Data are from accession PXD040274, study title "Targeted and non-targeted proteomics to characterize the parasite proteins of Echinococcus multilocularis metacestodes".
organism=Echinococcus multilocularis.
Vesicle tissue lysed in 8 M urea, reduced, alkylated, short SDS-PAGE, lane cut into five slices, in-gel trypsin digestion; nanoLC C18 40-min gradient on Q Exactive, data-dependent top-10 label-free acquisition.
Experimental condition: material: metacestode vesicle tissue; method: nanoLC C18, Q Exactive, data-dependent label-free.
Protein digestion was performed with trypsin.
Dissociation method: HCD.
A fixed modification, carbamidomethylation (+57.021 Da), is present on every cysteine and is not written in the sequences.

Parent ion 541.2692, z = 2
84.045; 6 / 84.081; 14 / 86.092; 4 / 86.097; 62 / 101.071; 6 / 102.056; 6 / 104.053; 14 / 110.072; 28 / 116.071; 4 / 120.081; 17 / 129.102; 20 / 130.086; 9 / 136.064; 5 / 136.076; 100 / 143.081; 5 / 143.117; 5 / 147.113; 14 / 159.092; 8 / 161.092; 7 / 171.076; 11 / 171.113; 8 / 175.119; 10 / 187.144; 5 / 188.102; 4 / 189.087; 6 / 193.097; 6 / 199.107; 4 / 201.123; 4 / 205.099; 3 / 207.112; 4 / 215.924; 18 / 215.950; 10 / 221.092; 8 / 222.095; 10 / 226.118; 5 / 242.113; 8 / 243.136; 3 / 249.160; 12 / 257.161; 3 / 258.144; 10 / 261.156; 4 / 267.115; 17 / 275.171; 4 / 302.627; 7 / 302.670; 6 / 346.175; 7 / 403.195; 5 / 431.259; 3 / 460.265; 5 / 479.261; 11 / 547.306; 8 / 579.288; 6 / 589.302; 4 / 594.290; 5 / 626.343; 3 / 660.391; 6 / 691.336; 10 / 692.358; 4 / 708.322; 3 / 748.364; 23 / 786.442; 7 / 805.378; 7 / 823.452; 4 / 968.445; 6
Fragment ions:
mz,ion
147.113,y1 +K
275.171,y2 +Q
479.261,y4 +GF
594.290,y5 +D
691.336,y6 +P
346.175,y6++
748.364,y7 +G
968.445,y9 +GY
171.113,b2 +LG
129.102,y1-H2O
130.086,y1-NH3
257.161,y2-H2O
258.144,y2-NH3
143.117,a2
193.097,int(GY-CO)
205.099,int(GF)
221.092,int(GY)
84.045,Imm-Q-NH3
84.081,Imm-K-NH3
86.097,Imm-L/I
101.071,Imm-Q
120.081,Imm-F
136.076,Imm-Y
Matches:
1) LGYGPDGFQK: 99%
Elemental formula: C50H72N12O15
Share of listed intensity explained: 55%
Backbone bonds with an ion: 8 of 9
Taxon: Echinococcus multilocularis
Observed mass: 1080.524 Da
Order not fixed by the main ion series: G7-F8